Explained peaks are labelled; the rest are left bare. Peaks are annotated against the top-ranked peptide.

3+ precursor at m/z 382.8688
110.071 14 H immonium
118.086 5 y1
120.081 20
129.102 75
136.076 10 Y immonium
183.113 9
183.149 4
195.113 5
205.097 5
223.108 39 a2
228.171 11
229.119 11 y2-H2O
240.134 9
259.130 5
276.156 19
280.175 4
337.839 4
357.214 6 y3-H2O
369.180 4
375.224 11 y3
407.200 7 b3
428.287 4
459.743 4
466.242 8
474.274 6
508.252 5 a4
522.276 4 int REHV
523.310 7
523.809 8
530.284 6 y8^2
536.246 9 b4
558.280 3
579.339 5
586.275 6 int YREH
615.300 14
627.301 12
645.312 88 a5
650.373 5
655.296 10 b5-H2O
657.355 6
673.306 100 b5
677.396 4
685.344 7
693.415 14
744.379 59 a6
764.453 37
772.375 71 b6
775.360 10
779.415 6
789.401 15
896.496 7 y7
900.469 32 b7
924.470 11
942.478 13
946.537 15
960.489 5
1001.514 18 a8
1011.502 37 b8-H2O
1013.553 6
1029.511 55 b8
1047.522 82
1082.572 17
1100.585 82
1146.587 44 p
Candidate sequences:
#1 SYREHVKEV (prob. 0.99)
Formula: C50H79N15O16 | Error: +1.4 ppm | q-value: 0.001 | Taxon: Homo sapiens | Observed mass: 1145.585 Da

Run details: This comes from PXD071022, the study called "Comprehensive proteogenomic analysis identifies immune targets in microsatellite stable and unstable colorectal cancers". The sample under study is from Homo sapiens. Sample details: material: primary tumor tissue (colon); clinical group: colorectal adenocarcinoma; extract: HLA class I peptides (W6/32 immunoprecipitation). There was no protease digestion in this experiment. Instrument: Orbitrap Ascend.